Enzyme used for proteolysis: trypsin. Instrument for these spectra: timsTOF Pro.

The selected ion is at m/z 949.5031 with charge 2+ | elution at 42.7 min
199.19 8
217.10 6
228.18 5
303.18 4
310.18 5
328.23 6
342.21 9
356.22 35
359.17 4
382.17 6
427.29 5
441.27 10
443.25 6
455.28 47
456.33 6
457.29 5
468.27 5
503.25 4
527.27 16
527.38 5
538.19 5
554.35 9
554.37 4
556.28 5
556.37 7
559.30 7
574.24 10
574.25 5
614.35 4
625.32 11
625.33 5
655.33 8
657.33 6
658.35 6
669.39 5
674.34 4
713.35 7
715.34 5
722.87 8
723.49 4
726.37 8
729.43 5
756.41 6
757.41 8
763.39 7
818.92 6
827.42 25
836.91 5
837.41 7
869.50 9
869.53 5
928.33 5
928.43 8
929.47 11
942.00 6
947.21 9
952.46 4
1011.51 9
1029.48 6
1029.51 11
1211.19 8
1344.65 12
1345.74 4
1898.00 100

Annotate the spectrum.
ion	m/z
y2 +QR	303.18
y4 +SH	527.27
y5 +Q	655.33
y6 +A	726.37
y7 +T	827.42
y9 +TT	1029.51
y12 +DSI	1344.65
b3 +IIE	356.22
b4 +V	455.28
b5 +V	554.35
b6 +D	669.39
b7 +S	756.41
b8 +I	869.50
y9-H2O	1011.51
y13-H2O^2	713.35
y14-NH3^2	763.39
a3	328.23
a4	427.29
p	1898.00

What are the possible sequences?
IIEVVDSITTTAQSHQR [99%]

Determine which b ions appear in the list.
b3, b4, b5, b6, b7 and b8.

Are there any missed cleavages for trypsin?
Missed cleavages: none.

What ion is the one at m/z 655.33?
For m/z 655.33, the assignment is y5: the last 5 residues (QSHQR), charge 1+.